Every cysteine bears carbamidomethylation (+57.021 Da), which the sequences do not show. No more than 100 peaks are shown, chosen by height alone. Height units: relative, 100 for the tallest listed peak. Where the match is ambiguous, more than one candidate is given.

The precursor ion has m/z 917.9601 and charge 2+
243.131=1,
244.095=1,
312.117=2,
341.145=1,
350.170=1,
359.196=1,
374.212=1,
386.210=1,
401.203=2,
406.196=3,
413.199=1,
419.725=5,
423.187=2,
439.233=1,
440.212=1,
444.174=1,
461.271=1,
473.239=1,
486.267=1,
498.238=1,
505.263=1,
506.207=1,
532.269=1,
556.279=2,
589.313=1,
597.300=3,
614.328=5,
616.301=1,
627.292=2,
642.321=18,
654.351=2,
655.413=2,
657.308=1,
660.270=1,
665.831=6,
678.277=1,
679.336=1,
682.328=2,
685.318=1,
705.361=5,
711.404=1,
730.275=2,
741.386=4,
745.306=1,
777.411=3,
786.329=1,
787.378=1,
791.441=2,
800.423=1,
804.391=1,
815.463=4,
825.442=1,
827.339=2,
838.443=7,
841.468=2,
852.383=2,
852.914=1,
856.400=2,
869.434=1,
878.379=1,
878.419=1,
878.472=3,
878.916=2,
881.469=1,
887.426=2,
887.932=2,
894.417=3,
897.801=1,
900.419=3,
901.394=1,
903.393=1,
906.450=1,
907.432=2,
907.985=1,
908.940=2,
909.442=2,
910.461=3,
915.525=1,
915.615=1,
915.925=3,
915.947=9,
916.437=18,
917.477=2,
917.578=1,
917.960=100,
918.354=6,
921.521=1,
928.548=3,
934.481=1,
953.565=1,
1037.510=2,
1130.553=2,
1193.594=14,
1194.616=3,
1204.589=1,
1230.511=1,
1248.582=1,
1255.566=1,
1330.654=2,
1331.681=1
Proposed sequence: LEYVHPYLDGVYNPR
Est. probability: 0.90
Modifications: none
Formula: C86H123N21O24
Calculated monoisotopic mass: 1833.9050 Da
Precursor error: +0.4 ppm
Matched intensity: 50%
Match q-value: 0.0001
Neutral mass: 1833.906 Da
Residues the ladder does not order: L1-E2, P6-D9, G10-Y12, N13-R15
Assigned peaks: 386.210 (y3); 705.361 (y6); 1193.594 (y10); 597.300 (y10(2+)); 1330.654 (y11); 665.831 (y11(2+)); 243.131 (b2); 406.196 (b3); 505.263 (b4); 642.321 (b5); 1130.553 (b9); 657.308 (y11-NH3(2+)); 852.914 (y14-NH3(2+)); 614.328 (a5); 908.940 (precursor-H2O(2+)); 917.960 (precursor(2+)); 909.442 (precursor-H2O(2+) 13C)

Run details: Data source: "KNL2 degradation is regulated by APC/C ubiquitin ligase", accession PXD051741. The sample material stems from Arabidopsis thaliana. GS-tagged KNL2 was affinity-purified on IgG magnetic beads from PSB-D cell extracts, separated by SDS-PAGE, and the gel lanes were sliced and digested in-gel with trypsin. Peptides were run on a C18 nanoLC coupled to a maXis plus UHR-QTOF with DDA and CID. Experimental condition: extract: IgG bead affinity purification, in-gel tryptic digest. For digestion, trypsin was used. Note that the instrument was maXis.